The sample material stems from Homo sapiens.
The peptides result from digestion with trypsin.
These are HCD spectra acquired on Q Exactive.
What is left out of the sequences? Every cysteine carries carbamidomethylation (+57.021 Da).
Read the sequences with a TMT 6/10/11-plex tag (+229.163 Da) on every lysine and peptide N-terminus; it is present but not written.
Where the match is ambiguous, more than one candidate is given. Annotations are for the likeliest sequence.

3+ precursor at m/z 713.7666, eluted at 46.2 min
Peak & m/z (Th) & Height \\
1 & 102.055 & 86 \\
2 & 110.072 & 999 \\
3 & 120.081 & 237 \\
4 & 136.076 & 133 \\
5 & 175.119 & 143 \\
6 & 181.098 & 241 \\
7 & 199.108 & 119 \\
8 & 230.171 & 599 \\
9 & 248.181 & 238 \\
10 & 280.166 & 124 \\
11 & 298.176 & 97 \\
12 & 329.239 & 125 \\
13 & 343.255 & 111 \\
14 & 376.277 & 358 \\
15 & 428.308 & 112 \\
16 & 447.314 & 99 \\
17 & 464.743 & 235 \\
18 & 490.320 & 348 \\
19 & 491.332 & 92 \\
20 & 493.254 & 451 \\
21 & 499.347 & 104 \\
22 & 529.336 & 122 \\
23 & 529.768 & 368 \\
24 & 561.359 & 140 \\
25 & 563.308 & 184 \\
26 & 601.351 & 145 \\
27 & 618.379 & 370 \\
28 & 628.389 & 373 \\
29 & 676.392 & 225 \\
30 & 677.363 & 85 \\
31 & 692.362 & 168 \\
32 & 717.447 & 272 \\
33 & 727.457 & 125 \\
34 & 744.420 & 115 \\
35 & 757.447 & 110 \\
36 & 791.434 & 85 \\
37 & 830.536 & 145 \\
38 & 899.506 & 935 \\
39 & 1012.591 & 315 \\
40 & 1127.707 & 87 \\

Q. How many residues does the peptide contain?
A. Peptide length = 16 residues.

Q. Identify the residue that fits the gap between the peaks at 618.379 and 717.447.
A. Here the gap is 99.068, a match for valine (V) with its residue mass of 99.068.

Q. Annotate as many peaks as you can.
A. 376.277 y1, 490.320 y2, 618.379 y3, 717.447 y4, 830.536 y5, 1127.707 y8, 329.239 b1, 428.308 b2, 499.347 b3, 628.389 b4, 727.457 b5, 899.506 b7, 1012.591 b8, 601.351 y3-NH3, 181.098 internal-PT-H2O, 199.108 internal-PT, 280.166 internal-PTV-H2O, 298.176 internal-PTV, 102.055 immonium E, 230.171 intact tag

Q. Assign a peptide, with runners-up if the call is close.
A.
1. VVAEVGDIPTVLVQNK, probability 99%